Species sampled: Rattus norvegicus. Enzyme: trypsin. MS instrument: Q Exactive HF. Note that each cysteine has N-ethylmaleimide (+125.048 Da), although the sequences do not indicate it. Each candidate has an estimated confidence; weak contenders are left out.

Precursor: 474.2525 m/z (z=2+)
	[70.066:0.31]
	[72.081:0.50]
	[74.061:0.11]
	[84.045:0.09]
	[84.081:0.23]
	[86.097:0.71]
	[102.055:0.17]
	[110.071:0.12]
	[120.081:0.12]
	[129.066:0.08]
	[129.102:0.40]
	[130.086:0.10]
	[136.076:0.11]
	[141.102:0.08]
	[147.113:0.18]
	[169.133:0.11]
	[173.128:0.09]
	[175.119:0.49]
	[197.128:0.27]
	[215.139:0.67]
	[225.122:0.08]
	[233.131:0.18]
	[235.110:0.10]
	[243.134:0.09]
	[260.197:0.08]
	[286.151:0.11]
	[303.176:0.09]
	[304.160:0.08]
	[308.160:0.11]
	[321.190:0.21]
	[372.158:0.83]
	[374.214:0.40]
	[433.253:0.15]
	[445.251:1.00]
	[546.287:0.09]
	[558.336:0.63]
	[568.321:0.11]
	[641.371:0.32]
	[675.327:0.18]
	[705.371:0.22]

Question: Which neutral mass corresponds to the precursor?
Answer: (m/z − 1.00728) × 2 = 946.490 Da.

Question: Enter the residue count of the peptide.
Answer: Residue count: 8.

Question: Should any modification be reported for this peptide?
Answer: Yes, it is modified: oxidation on M3.

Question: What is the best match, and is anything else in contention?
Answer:
* EIM[+15.9949]IAAQR (99%)

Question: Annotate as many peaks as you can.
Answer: y1+ 175.119 | y2+ 303.176 | y3+ 374.214 | y4+ 445.251 | y5+ 558.336 | y6+ 705.371 | b2+ 243.134 | y2-NH3+ 286.151 | y6-CH4SO+ 641.371 | b2-H2O+ 225.122 | b3-H2O+ 372.158 | a1+ 102.055 | a2+ 215.139 | immonium E-H2O 84.045 | immonium L/I 86.097

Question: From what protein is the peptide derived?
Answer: Cytochrome c oxidase subunit 5B, mitochondrial (Cox5b, P12075), residues 50 to 57.

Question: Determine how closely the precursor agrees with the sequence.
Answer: That is an error of -0.2 ppm, since the calculated m/z is 474.2526.